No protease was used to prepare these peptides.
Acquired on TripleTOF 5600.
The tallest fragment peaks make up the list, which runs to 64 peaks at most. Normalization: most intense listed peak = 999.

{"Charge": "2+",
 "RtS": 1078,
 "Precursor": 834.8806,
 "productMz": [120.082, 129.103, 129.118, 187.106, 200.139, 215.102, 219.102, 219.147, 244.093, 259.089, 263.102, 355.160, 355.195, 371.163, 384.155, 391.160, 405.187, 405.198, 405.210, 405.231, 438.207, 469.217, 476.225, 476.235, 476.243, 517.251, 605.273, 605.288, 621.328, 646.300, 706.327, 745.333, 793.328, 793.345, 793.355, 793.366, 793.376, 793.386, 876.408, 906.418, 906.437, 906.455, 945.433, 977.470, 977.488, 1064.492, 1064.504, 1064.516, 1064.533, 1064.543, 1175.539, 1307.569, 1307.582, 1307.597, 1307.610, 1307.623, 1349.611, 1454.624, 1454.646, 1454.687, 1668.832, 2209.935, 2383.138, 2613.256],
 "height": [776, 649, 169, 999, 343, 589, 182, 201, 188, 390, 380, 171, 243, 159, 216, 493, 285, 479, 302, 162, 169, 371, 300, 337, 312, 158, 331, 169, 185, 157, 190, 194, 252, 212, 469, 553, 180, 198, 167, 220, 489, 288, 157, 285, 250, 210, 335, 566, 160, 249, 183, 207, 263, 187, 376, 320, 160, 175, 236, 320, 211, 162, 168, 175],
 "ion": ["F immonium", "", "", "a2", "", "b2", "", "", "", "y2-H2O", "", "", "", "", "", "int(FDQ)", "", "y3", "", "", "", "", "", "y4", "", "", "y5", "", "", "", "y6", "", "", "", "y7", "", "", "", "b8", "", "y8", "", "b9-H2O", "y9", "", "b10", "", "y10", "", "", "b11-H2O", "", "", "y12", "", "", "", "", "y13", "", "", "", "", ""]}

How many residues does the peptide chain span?
A total of 15 residues.

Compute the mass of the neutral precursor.
Taking the proton mass 1.00728 off the m/z and then multiplying by 2 gives 1667.747 Da.

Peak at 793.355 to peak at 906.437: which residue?
Spacing 113.082 -> leucine or isoleucine (L/I), residue mass 113.084.

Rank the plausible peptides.
DVFDQSALSTEAKEE
Confidence in the match: 99%

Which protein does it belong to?
Maspardin (SPG21, Q9NZD8), residues 223 to 237.

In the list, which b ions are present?
b2, b8 and b10.